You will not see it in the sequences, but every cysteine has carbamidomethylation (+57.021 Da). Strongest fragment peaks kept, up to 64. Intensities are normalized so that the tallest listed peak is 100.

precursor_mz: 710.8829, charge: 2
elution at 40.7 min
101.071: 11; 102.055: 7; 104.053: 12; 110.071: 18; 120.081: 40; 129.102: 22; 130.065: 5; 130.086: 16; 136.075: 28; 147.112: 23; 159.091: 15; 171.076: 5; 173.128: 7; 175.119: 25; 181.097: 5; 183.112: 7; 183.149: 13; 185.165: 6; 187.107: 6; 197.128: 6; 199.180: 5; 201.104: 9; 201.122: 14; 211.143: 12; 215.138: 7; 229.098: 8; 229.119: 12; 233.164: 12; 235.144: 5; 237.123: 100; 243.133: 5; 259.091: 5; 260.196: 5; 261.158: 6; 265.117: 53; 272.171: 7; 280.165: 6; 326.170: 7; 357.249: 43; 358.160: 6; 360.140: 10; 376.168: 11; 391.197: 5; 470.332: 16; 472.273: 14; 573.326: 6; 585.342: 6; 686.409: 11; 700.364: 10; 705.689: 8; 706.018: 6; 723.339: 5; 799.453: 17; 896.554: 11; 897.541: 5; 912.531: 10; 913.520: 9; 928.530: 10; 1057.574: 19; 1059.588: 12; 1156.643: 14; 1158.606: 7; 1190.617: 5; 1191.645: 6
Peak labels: y1 = 147.112 | y2 = 260.196 | y3 = 357.249 | y4 = 470.332 | y6 = 686.409 | y8 = 928.530 | y9 = 1057.574 | y10 = 1156.643 | b2 = 265.117 | y1-18 = 129.102 | y1-17 = 130.086 | a2 = 237.123 | internal LP-28 = 183.149 | internal IT-18 = 197.128 | internal VE-28 = 201.122 | internal LP = 211.143 | internal IT = 215.138 | internal VE = 229.119 | internal EI = 243.133 | internal EE = 259.091 | internal DLP = 326.170 | internal VEE = 358.160 | imm. E = 102.055 | imm. Y = 136.075
Best hit: TYVEEITDLPIK
Estimated confidence: 99%
Monoisotopic mass: 1419.7497 Da
Error: +1.1 ppm
Explained intensity: 54%
Bonds covered: 8 of 11
Species: Homo sapiens
Order taken from the database: T1-Y2, E5-I6, T7-D8

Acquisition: The sample was sourced from Homo sapiens. The sample: run type: fraction series; strain: MHCC97H; material: cells; health: hepatocellular carcinoma; method: Q Exactive, data-dependent LC-MS/MS. Fragmentation was done with HCD.